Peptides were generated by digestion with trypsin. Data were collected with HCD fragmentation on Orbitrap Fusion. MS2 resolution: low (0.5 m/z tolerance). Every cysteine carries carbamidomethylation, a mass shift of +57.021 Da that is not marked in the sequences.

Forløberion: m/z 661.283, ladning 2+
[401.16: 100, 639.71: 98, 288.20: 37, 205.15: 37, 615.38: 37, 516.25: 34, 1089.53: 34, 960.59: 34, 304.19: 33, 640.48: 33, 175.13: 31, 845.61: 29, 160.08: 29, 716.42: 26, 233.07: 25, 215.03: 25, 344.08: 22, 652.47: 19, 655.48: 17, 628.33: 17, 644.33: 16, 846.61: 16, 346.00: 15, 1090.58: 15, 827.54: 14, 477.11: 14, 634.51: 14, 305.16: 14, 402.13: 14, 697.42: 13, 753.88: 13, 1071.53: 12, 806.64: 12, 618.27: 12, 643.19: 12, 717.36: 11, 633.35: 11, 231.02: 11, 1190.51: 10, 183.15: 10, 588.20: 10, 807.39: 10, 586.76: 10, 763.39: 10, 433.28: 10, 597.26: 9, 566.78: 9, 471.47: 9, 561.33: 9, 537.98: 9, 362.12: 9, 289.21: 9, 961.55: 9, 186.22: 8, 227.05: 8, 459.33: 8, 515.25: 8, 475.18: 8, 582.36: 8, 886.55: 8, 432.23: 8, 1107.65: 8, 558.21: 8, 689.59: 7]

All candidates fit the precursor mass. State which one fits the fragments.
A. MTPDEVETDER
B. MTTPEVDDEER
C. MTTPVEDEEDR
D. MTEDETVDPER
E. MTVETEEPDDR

Answer D: MTEDETVDPER. b and y ions matched: 5 for A, 6 for B, 4 for C, 14 for D and 4 for E.

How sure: 0.99
Ion assignments:
y1: 175.13
a2: 205.15
b2-H2O: 215.03
b2: 233.07
y2: 304.19
b3-H2O: 344.08
b3: 362.12
y3: 401.16
y3 M+1: 402.13
b4-H2O: 459.33
b4: 477.11
y4: 516.25
b5-H2O: 588.20
y5: 615.38
precursor-H2O²⁺: 652.47
y6: 716.42
y6 M+1: 717.36
y8: 960.59
y8 M+1: 961.55
y9-H2O: 1071.53
y9: 1089.53
y9 M+1: 1090.58
y10: 1190.51